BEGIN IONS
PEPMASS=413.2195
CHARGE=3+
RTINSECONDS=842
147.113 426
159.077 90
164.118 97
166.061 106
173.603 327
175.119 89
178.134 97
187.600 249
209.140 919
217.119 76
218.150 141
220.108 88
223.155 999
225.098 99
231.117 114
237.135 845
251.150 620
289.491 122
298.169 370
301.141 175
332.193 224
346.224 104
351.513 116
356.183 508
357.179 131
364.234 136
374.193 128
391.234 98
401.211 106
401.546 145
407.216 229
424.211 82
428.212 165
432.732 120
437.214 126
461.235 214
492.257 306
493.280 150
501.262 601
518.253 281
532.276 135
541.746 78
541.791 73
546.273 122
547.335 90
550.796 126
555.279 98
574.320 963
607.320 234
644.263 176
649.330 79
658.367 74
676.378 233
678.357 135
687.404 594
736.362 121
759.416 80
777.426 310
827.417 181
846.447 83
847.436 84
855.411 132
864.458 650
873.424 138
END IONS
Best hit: HVHSTERPFK 99%
Molecular formula: C55H84N18O15; Error: +0.3 ppm; Backbone bonds with an ion: 8 of 9; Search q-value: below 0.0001; Taxon: Mus musculus; Precursor neutral mass: 1236.637 Da
Peak labels: 147.11 is y1, 391.23 is y3, 547.34 is y4, 676.38 is y5, 777.43 is y6, 864.46 is y7, 432.73 is y7++, 501.26 is y8++, 550.80 is y9++, 237.14 is b2, 374.19 is b3, 187.60 is b3++, 231.12 is b4++, 424.21 is b7++, 546.27 is b9++, 658.37 is y5-H2O, 759.42 is y6-H2O, 846.45 is y7-H2O, 847.44 is y7-NH3, 492.26 is y8-H2O++, 541.79 is y9-H2O++, 356.18 is b3-H2O, 209.14 is a2, 407.22 is parent-H2O+++, 225.10 is int HS
Probably mixed in: HIIENAK/2 at m/z 412.73, with 218.15 is y2, 251.15 is b2, 332.19 is y3, 364.23 is b3, 461.24 is y4, 493.28 is b4, 574.32 is y5, 607.32 is b5, 678.36 is b6, 687.40 is y6

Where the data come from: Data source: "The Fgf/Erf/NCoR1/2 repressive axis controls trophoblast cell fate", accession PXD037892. The biological material was derived from Mus musculus. The study asks how Fgf/Erk signalling inhibition in mouse trophoblast stem cells turns the repressor Erf into a partner of the NCoR1/2 co-repressor complex to drive differentiation. Flag-tagged Erf or Tbl1x was pulled down from nuclear extracts of PD0325901-treated cells and interactors were identified by mass spectrometry. These two runs are Tbl1x-3xFlag pull-downs after PD treatment. Conditions of this sample: strain: TSGFP trophoblast stem cell line; material: trophoblast stem cells; genotype: Tbl1x-3xFlag overexpression; treatment: PD0325901; dose: 3 µM; extract: anti-FLAG co-immunoprecipitation of nuclear extract, on-bead digest; method: Orbitrap Fusion Lumos. Enzyme used for proteolysis: trypsin. Fragmentation was done with HCD.